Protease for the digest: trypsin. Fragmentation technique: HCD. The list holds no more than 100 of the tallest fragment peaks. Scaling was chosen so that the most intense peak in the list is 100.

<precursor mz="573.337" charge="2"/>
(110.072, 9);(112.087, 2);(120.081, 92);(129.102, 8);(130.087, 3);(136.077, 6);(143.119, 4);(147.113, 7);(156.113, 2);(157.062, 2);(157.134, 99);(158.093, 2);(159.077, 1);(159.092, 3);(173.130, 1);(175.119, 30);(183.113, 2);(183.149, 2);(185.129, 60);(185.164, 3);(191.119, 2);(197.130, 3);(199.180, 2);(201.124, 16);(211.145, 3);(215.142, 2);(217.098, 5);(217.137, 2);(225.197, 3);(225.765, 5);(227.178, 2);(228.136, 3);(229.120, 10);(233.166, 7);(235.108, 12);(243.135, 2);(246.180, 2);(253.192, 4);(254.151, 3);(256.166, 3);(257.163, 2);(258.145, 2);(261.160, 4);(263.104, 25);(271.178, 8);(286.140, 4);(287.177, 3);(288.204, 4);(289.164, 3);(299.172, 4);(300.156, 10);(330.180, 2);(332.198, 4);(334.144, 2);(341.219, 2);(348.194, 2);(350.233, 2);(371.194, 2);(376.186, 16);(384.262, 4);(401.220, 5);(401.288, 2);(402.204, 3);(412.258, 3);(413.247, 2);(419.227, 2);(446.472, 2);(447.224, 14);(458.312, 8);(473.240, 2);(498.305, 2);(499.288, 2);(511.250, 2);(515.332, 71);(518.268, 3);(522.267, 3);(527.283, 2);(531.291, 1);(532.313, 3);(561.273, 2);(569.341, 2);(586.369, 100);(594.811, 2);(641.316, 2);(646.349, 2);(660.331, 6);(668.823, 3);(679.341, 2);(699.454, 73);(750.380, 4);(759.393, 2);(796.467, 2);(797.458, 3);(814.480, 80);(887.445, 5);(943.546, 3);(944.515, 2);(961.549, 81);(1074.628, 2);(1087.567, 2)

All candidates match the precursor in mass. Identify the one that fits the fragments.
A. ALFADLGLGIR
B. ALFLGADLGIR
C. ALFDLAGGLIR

Answer: C
Count the b and y ions that match: 10 for A, 9 for B and 14 for C.

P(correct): 99%
Peaks accounted for: 175.119 -> y1, 288.204 -> y2, 401.288 -> y3, 458.312 -> y4, 515.332 -> y5, 586.369 -> y6, 699.454 -> y7, 350.233 -> y7++, 814.480 -> y8, 961.549 -> y9, 1074.628 -> y10, 185.129 -> b2, 332.198 -> b3, 447.224 -> b4, 158.093 -> y1-NH3, 271.178 -> y2-NH3, 384.262 -> y3-NH3, 498.305 -> y5-NH3, 569.341 -> y6-NH3, 796.467 -> y8-H2O, 797.458 -> y8-NH3, 943.546 -> y9-H2O, 944.515 -> y9-NH3, 157.134 -> a2, 419.227 -> a4, 199.180 -> int. LI-CO, 201.124 -> int. DL-CO, 227.178 -> int. LI, 228.136 -> int. GGL, 229.120 -> int. DL, 233.166 -> int. LF-CO, 235.108 -> int. FD-CO, 261.160 -> int. LF, 263.104 -> int. FD, 299.172 -> int. LAGG, 300.156 -> int. DLA, 341.219 -> int. GGLI, 376.186 -> int. LFD, 112.087 -> imm. R-NH3, 120.081 -> imm. F